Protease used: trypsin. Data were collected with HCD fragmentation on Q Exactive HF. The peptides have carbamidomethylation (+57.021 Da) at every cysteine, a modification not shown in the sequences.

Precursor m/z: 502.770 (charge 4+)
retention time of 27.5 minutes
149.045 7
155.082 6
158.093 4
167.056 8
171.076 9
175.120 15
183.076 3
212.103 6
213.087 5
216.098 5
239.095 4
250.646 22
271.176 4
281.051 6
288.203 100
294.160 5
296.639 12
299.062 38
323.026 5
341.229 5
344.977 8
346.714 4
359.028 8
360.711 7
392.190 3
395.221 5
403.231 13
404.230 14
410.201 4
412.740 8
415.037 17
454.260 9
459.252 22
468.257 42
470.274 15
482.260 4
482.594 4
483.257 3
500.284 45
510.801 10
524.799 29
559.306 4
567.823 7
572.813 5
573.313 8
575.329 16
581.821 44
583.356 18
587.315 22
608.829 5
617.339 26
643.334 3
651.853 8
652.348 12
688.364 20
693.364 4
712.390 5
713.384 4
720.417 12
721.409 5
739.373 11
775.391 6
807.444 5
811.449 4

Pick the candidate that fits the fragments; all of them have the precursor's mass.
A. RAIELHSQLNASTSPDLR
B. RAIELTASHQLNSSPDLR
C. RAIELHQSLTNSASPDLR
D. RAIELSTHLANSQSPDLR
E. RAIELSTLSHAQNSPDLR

A (RAIELHSQLNASTSPDLR).

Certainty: secure, 99%
Peak identities: 158.093 -> y1-NH3 | 175.120 -> y1 | 213.087 -> int PD | 216.098 -> int SQ | 250.646 -> y4(2+) | 271.176 -> y2-NH3 | 288.203 -> y2 | 294.160 -> y5(2+) | 341.229 -> b3 | 360.711 -> b6(2+) | 395.221 -> b7-H2O(2+) | 403.231 -> y3 | 404.230 -> b7(2+) | 459.252 -> b8-H2O(2+) | 468.257 -> b8(2+) | 470.274 -> b4 | 483.257 -> y4-NH3 | 500.284 -> y4 | 524.799 -> b9(2+) | 572.813 -> b10-H2O(2+) | 573.313 -> b10-NH3(2+) | 581.821 -> b10(2+) | 583.356 -> b5 | 587.315 -> y5 | 608.829 -> b11-NH3(2+) | 617.339 -> b11(2+) | 651.853 -> b12-H2O(2+) | 652.348 -> b12-NH3(2+) | 688.364 -> y6 | 720.417 -> b6 | 775.391 -> y7 | 807.444 -> b7